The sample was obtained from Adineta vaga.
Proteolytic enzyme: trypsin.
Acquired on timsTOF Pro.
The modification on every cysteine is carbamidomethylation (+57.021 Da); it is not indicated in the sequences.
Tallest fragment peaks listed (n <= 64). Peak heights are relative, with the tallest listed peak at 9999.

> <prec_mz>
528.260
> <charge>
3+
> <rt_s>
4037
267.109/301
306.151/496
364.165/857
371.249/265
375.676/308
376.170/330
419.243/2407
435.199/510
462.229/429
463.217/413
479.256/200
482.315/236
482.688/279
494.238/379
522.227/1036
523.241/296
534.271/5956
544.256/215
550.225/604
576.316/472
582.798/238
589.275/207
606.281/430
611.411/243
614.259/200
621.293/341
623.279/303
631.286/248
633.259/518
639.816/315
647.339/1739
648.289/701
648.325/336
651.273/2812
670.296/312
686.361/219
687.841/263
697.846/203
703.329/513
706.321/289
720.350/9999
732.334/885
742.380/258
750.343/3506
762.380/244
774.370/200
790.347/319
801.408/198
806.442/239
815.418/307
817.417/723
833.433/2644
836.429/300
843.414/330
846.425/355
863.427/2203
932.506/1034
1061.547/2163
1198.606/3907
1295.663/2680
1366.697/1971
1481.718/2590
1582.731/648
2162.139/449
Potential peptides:
- TDAPHEVIWDIMR - near certain
Calculated mass: 1581.7610 Da | Share of listed intensity explained: 78% | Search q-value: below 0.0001
Fragment annotation: 267.11 [HE internal], 375.68 [b(7) 2+], 419.24 [y(3)], 435.20 [APHE internal], 494.24 [a(5)], 522.23 [b(5)], 534.27 [y(4)], 576.32 [PHEVI internal], 623.28 [a(6)], 633.26 [b(6)-H2O], 639.82 [y(10)-NH3 2+], 648.33 [y(10) 2+], 651.27 [b(6)], 703.33 [y(5)-NH3], 720.35 [y(5)], 732.33 [b(7)-H2O], 750.34 [b(7)], 815.42 [y(6)-H2O], 833.43 [y(6)], 863.43 [b(8)], 932.51 [y(7)], 1061.55 [y(8)], 1198.61 [y(9)], 1295.66 [y(10)], 1366.70 [y(11)], 1481.72 [y(12)]